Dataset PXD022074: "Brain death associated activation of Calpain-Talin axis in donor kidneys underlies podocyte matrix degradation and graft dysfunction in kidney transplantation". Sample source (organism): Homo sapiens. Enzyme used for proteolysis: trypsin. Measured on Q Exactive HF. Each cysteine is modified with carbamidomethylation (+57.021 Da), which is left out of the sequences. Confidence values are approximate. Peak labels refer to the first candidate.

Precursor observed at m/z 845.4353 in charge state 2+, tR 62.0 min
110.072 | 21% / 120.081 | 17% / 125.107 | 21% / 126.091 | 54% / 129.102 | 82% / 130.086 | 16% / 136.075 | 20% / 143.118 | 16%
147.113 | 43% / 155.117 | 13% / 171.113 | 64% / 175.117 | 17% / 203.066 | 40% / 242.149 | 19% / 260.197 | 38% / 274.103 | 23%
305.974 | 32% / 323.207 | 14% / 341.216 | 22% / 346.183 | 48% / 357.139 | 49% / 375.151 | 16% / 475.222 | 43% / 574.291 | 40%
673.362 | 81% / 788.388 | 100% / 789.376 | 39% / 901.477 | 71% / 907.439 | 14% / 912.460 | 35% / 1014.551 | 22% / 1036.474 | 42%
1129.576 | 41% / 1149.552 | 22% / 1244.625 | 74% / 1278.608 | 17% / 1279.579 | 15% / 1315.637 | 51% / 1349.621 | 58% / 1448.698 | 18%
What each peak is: 129.102 y1-H2O, 130.086 y1-NH3, 143.118 a1, 147.113 y1, 171.113 b1, 242.149 b2, 260.197 y2, 323.207 b3-H2O, 341.216 b3, 907.439 y7, 912.460 b8, 1036.474 y8, 1149.552 y9, 1278.608 y10, 1349.621 y11, 1448.698 y12
First choice: (ac)-KAVAEIEEMCNILK
Probability correct: 70%
Competing matches: K(ac)AVAEIEEMCNILK (5%); something else (25%)
The fragments leave the site open.